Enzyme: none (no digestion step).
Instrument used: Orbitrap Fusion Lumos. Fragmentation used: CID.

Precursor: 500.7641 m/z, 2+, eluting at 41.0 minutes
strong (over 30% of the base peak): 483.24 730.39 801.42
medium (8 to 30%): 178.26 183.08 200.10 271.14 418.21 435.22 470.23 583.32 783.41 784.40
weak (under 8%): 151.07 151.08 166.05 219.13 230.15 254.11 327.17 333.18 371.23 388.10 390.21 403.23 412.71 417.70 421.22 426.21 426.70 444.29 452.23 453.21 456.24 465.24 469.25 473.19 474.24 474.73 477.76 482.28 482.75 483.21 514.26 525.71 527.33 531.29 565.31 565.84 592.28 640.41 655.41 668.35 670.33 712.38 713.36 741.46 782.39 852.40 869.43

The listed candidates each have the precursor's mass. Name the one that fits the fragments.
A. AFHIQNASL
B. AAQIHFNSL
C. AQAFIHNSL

Option C. Matches (b and y ions) = 6 for A, 9 for B and 15 for C.

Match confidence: 99%
Matched peaks:
  801.42 y7
  730.39 y6
  200.10 b2
  435.22 b8²⁺
  470.23 y4
  583.32 y5
  271.14 b3
  183.08 b2-NH3
  784.40 y7-NH3
  418.21 b4
  783.41 y7-H2O
  531.29 b5
  426.70 b8-NH3²⁺
  869.43 b8
  668.35 b6
  782.39 b7
  390.21 a4
  465.24 y8²⁺
  713.36 y6-NH3
  426.21 b8-H2O²⁺
  456.24 y8-H2O²⁺
  565.31 y5-H2O
  712.38 y6-H2O
  852.40 b8-NH3
  514.26 b5-NH3
  333.18 y3
  452.23 y4-H2O
  453.21 y4-NH3
  219.13 y2
  254.11 b3-NH3